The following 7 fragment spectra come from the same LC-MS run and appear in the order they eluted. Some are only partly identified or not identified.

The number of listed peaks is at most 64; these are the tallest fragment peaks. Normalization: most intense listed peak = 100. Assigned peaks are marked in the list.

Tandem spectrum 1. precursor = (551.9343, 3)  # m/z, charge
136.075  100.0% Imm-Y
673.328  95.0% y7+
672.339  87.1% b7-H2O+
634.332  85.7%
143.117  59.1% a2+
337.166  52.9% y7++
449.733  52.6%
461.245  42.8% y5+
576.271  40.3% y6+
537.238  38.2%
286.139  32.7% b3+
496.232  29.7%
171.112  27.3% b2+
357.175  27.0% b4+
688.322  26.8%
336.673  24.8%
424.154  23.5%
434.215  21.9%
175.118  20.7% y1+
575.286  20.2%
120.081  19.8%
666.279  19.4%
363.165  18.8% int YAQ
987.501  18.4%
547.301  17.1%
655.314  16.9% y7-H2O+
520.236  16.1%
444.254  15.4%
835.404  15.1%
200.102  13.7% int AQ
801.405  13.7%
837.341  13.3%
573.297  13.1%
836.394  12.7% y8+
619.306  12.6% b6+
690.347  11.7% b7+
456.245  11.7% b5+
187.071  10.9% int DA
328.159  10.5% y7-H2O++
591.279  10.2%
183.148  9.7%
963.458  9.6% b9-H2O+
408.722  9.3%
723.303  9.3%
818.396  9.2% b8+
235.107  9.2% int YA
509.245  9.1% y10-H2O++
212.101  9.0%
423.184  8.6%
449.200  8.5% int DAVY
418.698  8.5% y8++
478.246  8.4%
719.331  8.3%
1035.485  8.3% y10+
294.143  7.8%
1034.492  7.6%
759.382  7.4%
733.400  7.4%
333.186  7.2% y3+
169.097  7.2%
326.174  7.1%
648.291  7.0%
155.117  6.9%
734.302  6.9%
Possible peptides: {"AVDAVYAQYPN[Deamidated]GATGR": "95%"}
Modified residues: deamidation on N11; Bonds covered: 12 of 15; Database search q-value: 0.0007

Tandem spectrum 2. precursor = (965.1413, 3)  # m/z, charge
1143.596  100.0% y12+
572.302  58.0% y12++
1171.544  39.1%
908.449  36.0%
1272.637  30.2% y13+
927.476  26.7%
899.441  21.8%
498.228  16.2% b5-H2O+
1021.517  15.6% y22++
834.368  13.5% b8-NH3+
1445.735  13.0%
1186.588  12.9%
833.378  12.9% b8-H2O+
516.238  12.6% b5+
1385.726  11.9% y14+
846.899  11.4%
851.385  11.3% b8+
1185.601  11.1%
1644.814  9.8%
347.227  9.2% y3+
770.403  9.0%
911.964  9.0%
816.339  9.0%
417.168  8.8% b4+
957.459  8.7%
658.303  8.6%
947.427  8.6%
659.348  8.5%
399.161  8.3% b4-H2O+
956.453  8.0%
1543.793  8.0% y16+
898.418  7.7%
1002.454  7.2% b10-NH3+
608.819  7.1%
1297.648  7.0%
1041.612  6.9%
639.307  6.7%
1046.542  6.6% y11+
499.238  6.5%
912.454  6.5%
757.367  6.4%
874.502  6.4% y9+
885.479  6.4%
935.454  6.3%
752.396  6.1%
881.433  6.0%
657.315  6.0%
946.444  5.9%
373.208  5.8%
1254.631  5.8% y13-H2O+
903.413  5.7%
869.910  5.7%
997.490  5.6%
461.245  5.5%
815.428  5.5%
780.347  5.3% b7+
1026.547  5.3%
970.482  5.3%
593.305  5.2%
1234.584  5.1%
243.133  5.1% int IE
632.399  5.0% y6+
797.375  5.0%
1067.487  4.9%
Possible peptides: {"SNNTVYTAPASGSVSAIEPGDNGASVVTVK isolated at M+1": "90%"}
Modified residues: none; Bonds covered: 12 of 29; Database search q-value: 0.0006

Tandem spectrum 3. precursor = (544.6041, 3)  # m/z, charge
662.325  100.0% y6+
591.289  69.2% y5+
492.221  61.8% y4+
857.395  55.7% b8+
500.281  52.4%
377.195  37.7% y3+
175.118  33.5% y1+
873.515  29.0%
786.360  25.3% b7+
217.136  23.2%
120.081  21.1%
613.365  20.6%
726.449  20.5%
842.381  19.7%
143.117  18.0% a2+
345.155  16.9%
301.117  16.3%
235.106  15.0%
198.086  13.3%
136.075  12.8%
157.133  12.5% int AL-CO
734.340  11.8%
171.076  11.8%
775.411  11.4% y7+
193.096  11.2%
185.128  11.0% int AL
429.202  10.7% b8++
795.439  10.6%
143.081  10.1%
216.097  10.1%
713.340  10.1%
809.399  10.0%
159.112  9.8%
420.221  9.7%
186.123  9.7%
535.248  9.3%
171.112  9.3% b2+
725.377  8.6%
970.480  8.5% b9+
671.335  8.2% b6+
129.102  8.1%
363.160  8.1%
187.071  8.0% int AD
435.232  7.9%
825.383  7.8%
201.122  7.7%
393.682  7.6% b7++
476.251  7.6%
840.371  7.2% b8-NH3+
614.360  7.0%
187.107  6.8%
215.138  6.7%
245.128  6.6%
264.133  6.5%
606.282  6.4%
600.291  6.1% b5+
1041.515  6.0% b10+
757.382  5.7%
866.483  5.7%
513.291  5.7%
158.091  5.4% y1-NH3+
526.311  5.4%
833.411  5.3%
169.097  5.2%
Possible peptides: {"GLK[Carbamidomethyl]DEADALAVDAMR": "50%", "GLKDE[Carbamidomethyl]ADALAVDAMR": "10%", "GLKD[Carbamidomethyl]EADALAVDAMR": "10%"}
The doubt is over which residue is modified.

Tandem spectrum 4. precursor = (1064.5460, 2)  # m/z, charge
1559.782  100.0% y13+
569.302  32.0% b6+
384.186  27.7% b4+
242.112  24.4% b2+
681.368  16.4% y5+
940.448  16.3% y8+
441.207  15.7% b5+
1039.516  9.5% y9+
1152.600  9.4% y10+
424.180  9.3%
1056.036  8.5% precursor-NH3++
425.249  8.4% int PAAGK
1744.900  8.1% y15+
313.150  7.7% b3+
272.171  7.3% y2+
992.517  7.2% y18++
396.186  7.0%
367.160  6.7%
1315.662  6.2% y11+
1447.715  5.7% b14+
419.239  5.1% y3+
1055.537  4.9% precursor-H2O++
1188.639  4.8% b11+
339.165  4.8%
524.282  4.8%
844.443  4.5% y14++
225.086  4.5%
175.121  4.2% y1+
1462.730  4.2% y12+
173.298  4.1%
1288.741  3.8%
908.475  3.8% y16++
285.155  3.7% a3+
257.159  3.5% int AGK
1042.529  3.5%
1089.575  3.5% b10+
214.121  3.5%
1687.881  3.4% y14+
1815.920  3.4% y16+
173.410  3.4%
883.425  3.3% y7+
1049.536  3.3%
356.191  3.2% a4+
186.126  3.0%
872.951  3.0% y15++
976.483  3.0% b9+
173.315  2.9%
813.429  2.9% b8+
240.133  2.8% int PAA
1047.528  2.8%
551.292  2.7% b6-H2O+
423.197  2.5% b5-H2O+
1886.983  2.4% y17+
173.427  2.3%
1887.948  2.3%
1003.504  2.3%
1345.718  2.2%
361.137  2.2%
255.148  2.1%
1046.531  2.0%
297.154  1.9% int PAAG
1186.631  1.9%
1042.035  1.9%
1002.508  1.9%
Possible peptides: {"[Carbamidomethyl]-SPAAGKPFYLVGSDYVFPR": "65%"}

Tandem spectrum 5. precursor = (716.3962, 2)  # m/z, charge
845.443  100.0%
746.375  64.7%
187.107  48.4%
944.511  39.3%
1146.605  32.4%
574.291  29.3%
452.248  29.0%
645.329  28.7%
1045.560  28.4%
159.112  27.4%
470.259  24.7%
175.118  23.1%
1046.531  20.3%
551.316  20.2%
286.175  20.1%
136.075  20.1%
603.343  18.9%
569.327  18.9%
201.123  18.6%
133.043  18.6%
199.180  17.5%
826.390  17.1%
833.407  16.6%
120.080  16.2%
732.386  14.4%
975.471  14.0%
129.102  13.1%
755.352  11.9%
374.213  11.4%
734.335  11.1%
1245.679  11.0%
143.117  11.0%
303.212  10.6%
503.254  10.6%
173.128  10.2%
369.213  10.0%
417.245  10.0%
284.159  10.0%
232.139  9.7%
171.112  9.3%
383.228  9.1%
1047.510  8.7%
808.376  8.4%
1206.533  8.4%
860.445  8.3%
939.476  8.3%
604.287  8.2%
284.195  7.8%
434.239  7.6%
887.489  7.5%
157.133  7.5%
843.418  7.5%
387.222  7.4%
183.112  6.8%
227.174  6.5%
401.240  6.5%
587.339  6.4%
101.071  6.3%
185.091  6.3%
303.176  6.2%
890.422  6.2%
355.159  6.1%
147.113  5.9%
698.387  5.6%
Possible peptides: unknown

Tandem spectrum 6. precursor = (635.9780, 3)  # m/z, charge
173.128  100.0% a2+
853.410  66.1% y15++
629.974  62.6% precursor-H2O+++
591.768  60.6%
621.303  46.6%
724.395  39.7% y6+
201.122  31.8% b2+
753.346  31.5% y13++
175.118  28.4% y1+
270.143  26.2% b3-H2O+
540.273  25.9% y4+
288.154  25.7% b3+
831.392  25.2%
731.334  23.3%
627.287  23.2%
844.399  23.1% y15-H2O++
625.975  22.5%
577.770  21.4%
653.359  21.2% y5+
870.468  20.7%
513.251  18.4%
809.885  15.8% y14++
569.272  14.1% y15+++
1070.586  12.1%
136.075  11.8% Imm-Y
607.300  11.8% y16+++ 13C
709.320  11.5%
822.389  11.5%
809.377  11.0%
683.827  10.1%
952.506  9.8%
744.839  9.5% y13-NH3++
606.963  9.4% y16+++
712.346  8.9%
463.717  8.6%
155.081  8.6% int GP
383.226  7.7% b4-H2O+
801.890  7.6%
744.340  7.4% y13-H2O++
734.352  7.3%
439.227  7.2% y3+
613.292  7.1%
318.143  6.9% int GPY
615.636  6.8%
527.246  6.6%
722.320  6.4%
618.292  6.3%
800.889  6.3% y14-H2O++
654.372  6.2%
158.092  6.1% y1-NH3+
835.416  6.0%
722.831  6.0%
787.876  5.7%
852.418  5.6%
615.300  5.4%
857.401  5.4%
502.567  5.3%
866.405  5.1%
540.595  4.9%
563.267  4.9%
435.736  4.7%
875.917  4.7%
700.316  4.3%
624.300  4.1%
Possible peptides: {"SLSLPTGPYVEALTYTR + a calcium ion in place of two protons (+37.947 Da) (site open)": "90%"}

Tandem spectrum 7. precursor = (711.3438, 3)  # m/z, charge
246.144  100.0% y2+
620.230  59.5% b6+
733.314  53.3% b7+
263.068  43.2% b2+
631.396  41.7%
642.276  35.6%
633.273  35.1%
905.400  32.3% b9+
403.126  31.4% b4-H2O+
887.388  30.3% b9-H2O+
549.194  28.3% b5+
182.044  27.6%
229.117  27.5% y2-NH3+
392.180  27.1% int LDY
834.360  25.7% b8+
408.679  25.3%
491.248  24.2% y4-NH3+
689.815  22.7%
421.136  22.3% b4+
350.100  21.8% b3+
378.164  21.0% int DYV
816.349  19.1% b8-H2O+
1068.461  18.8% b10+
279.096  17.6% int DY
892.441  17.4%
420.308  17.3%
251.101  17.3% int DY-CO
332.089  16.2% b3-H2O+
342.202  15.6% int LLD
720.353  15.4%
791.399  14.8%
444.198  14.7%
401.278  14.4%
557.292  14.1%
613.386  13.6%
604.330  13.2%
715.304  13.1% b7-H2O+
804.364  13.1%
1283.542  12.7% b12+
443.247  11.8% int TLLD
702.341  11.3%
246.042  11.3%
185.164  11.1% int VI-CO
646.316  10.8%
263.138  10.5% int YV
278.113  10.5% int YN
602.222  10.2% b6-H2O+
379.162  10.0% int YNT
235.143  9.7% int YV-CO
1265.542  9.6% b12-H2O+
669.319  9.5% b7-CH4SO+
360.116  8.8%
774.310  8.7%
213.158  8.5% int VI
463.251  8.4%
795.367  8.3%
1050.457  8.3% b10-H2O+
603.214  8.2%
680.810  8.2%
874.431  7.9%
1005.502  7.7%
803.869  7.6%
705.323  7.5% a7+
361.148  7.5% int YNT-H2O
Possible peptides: {"DM[Oxidation]SAQALTAYNTLLDYVIN": "99%"}
Modified residues: oxidation on M2; Bonds covered: 11 of 18; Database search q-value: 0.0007

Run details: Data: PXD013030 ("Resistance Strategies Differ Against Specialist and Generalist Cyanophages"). Recorded for this sample: organism: Synechococcus; treatment: cyanophage infection. The proteins had been digested by trypsin. Data were collected with HCD fragmentation on Q Exactive.